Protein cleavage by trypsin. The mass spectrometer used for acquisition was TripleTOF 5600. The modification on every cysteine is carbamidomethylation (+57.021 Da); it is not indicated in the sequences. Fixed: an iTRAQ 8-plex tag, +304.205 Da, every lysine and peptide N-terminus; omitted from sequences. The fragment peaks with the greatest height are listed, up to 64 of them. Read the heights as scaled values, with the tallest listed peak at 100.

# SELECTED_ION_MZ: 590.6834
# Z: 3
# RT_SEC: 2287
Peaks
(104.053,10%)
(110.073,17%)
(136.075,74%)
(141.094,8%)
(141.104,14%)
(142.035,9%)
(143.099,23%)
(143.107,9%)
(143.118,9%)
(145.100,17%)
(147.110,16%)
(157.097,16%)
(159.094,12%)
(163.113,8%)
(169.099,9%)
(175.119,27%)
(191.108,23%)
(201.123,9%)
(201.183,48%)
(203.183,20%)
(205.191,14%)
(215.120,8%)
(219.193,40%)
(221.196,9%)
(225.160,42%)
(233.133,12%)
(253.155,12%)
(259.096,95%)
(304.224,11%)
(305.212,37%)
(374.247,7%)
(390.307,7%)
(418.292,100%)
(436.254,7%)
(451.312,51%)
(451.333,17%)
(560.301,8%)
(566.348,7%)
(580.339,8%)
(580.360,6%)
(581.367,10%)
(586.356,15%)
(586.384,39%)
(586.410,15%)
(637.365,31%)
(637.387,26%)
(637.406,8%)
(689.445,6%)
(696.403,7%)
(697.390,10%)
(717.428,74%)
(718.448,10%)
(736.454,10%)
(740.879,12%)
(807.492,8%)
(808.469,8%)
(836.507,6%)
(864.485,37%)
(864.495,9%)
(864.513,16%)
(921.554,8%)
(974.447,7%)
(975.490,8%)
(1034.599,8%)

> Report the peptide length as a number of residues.
Length: 11 residues.

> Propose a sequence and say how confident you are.
LPAMFVAVGEK
How sure: 99%
Other contenders: none in contention

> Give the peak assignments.
104.053 -> imm. M | 305.212 -> intact tag | 390.307 -> a1 | 418.292 -> b1 | 451.312 -> y1 | 580.360 -> y2 | 586.384 -> b3 | 637.387 -> y3 | 717.428 -> b4 | 718.448 -> y4-H2O | 736.454 -> y4 | 807.492 -> y5 | 864.495 -> b5 | 1034.599 -> b7